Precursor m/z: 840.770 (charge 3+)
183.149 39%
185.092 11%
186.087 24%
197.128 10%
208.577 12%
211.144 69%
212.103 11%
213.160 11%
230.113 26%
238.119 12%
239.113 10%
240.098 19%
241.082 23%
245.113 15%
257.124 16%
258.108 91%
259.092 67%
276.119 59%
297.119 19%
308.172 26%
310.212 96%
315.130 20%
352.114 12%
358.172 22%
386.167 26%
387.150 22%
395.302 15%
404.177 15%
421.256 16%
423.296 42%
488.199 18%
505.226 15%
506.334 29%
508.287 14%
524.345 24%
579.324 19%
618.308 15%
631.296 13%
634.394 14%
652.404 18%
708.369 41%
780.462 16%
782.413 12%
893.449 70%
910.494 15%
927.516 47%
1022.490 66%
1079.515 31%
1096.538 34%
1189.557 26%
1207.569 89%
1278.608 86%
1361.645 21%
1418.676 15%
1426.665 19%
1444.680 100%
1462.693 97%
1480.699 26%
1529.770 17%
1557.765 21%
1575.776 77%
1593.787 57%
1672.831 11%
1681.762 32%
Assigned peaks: y2+ +QE 276.119, y3+ +Q 404.177, y4+ +T 505.226, y5+ +L 618.308, y8+ +PIV 927.516, b3+ +LGH 308.172, b4+ +L 421.256, b5+ +S 508.287, b6+ +A 579.324, b7+ +E 708.369, b9+ +GQ 893.449, b10+ +E 1022.490, b11+ +G 1079.515, b12+ +Q 1207.569, b13+ +A 1278.608, b15+ +TT 1480.699, b16+ +I 1593.787, y2-H2O+ 258.108, y2-NH3+ 259.092, y3-H2O+ 386.167, y3-NH3+ 387.150, y4-NH3+ 488.199, y8-NH3+ 910.494, b12-H2O+ 1189.557, b13-NH3++ 631.296, b14-H2O+ 1361.645, b15-H2O+ 1462.693, b16-H2O+ 1575.776, b17-H2O+ 1672.831, int(IP-CO) 183.149, int(GQ) 186.087, int(IP) 211.144, int(TQ-H2O) 212.103, int(IV) 213.160, int(TQ) 230.113, int(QQ) 257.124, int(EGQ-H2O) 297.119, int(PIV) 310.212, int(EGQ) 315.130, int(TQQ) 358.172, int(IPIV) 423.296, int(PIVLT) 524.345, int(PIVLTQ) 652.404
Suggested sequence: LGHLSAEGQEGQATTIPIVLTQQE (99%)
Chemical formula: C108H178N30O39
Theoretical neutral mass: 2519.2867 Da
Cleavages seen: 16 of 23
From protein: Host cell factor 1 (HCFC1, P51610)
Protein positions: 1667-1690
Taxon: Homo sapiens
Precursor neutral mass: 2519.288 Da
Stretches of unproven order: L1-H3, G8-Q9, P17-V19, Q23-E24

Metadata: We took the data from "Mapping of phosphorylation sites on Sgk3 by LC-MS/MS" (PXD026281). The material is from Homo sapiens. Conditions of this sample: strain: HEK 293T cells (expression host); material: purified recombinant Sgk3 protein; extract: GluC digest. Cleavage enzyme: Glu-C. Instrument used: Q Exactive. The software merged each recognised isotope cluster into one peak at charge 1.